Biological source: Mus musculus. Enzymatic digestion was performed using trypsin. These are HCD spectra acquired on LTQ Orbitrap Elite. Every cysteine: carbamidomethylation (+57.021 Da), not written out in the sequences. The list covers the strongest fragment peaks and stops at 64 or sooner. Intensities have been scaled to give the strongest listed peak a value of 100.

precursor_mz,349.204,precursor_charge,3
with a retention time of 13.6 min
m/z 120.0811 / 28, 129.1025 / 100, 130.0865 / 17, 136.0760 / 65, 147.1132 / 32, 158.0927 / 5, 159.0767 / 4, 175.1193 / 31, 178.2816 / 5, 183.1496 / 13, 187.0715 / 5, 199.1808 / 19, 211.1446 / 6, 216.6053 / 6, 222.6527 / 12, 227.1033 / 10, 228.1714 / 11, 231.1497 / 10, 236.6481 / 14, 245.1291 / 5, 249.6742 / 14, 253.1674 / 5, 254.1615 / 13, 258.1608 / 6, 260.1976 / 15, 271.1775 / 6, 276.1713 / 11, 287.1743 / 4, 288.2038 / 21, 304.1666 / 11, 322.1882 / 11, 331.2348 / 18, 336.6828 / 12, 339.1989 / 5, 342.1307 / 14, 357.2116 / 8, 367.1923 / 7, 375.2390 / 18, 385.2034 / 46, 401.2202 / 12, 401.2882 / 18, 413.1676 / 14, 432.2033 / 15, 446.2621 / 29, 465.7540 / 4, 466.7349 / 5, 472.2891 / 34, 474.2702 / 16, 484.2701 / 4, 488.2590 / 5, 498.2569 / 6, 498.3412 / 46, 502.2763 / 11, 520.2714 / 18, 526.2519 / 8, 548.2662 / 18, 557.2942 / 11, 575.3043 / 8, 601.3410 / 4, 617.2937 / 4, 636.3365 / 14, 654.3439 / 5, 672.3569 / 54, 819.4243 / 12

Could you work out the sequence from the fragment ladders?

Taking the precursor at m/z 349.204 with its charge of 3+, we get a neutral mass of 1044.590 Da.

y fragments, read from the C-terminus, starting with one water and one proton (19.018):
y1 175.1193: +156.1015 = R
y2 288.2038: +113.0845 = L/I
y3 401.2882: +113.0844 = L/I
y4 498.3412: +97.0530 = P
End of the y ladder to MH+: 547.26 = a gap, not read here

b-ion series, N-terminus onward, starting at 1.007 (a proton):
b2 254.1615: +253.1542 = maybe P + R; order not shown
b3 385.2034: +131.0419 = M
b4 548.2662: +163.0628 = Y

From these steps alone: (253.1542 Da)MYPLLR. Any L could be I.

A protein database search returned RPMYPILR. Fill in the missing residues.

RP weighs 253.154, for the gap of 253.1542.
The peptide's calculated mass is 1044.590 Da.

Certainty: confident, 99%
Annotated peaks: 175.1193 is y(1) +R | 288.2038 is y(2) +L | 401.2882 is y(3) +I | 498.3412 is y(4) +P | 249.6742 is y(4)++ | 254.1615 is b(2) +RP | 385.2034 is b(3) +M | 548.2662 is b(4) +Y | 158.0927 is y(1)-NH3 | 271.1775 is y(2)-NH3 | 367.1923 is b(3)-H2O | 357.2116 is a(3) | 520.2714 is a(4) | 136.0760 is imm. Y
Probably mixed in: VKFPEDALK [z=3] - 147.1132 is y(1) | 228.1714 is b(2) | 260.1976 is y(2) | 331.2348 is y(3) | 375.2390 is b(3) | 446.2621 is y(4) | 575.3043 is y(5) | 672.3569 is y(6) | 819.4243 is y(7)